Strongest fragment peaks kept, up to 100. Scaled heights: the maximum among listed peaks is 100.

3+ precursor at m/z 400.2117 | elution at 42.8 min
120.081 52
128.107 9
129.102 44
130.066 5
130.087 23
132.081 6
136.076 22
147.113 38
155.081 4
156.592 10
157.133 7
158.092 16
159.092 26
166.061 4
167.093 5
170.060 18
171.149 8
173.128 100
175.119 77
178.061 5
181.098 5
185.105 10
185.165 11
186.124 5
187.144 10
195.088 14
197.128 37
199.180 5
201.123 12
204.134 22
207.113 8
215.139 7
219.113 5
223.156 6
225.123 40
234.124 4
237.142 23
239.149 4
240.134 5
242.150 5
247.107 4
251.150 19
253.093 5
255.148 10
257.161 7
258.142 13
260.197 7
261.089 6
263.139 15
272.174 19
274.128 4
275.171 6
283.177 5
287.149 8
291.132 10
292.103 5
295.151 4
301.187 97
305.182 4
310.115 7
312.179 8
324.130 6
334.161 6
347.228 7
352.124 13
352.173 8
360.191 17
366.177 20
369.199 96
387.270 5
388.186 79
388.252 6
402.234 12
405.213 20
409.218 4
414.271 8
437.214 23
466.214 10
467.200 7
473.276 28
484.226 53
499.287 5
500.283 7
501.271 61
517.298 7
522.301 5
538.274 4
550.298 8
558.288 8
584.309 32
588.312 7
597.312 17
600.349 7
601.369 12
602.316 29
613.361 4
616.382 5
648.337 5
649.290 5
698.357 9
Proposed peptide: LHDALMELQK at M+1 - 90%
PTMs: none | Calculated monoisotopic mass: 1196.6223 Da | Bond coverage: 8 of 9
Ion assignments:
mz,ion
147.113,y1
275.171,y2
388.252,y3
517.298,y4
648.337,y5
251.150,b2
366.177,b3
437.214,b4
219.113,b4^2+
550.298,b5
129.102,y1-H2O
130.087,y1-NH3
257.161,y2-H2O
258.142,y2-NH3
499.287,y4-H2O
223.156,a2
409.218,a4
522.301,a5

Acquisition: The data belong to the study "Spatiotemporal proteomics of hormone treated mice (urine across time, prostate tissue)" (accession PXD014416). The sample was taken from Mus musculus. Recorded for this sample: material: prostate; treatment: untreated; time: 8 weeks. The protein sample was treated with trypsin for digestion. Which instrument and fragmentation? Q Exactive and HCD.